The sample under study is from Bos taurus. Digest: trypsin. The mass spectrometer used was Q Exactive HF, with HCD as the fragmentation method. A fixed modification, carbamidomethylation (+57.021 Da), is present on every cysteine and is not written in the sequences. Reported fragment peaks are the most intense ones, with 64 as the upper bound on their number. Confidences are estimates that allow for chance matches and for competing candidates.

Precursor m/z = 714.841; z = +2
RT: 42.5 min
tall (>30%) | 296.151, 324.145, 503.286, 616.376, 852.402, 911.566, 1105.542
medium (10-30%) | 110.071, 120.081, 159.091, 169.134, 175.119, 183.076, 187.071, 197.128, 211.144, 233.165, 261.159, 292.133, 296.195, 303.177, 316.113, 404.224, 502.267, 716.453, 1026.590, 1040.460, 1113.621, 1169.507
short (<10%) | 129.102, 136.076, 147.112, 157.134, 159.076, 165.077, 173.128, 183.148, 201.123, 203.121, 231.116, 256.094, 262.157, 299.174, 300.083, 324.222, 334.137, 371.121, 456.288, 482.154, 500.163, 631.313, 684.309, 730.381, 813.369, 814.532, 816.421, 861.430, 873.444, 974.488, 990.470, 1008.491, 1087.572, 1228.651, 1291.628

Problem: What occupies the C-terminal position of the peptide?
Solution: That is arginine (R).

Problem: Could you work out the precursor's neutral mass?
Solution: 1427.667 Da = 2 × (m/z − 1.00728).

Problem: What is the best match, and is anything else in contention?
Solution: HWPFMVVNDAGR
P(correct): 0.99

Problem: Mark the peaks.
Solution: 110.071 = Imm-H | 120.081 = Imm-F | 159.091 = Imm-W | 175.119 = y1 | 296.151 = a2 | 303.177 = y3 | 324.145 = b2 | 631.313 = y6 | 730.381 = y7 | 861.430 = y8 | 990.470 = y9-18 | 1008.491 = y9 | 1105.542 = y10 | 1291.628 = y11

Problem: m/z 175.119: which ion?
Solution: The ion observed at m/z 175.119 is y1. It represents the last residue (R), charge 1+.

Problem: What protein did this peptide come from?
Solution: Heat shock cognate 71 kDa protein (HSPA8, P19120), residues 89 to 100.